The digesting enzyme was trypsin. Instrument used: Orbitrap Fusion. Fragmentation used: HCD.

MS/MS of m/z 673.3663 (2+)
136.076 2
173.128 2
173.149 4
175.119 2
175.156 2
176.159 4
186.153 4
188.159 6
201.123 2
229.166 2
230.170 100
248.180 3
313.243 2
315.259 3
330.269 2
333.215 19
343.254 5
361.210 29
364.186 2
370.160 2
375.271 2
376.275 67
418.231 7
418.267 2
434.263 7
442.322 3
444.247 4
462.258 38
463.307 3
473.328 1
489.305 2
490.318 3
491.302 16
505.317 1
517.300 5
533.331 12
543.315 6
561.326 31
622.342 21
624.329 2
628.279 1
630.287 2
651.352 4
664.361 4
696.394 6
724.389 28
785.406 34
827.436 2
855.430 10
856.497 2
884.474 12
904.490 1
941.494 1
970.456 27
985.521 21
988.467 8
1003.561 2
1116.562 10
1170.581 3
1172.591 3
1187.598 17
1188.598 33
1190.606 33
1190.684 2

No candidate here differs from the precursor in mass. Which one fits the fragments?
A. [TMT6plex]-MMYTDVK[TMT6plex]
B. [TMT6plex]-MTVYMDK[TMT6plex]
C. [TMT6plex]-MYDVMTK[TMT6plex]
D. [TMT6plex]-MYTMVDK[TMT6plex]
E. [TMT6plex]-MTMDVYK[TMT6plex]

[TMT6plex]-MTVYMDK[TMT6plex], candidate B. The counts of b and y ions that match are 4 for A, 12 for B, 4 for C, 6 for D and 6 for E.

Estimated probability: 99%
Identified fragments:
  230.170 tag ion
  376.275 y(1)
  462.258 b(2)
  785.406 y(4)
  561.326 b(3)
  361.210 b(1)
  724.389 b(4)
  970.456 b(6)
  622.342 y(3)
  985.521 y(6)
  333.215 a(1)
  491.302 y(2)
  884.474 y(5)
  533.331 a(3)
  855.430 b(5)
  434.263 a(2)
  696.394 a(4)
  543.315 b(3)-18
  444.247 b(2)-18
  664.361 precursor-18(2+)
  827.436 a(5)
  136.076 immonium Y
  201.123 int(TV)
  173.128 int(TV-28)
  364.186 int(TVY)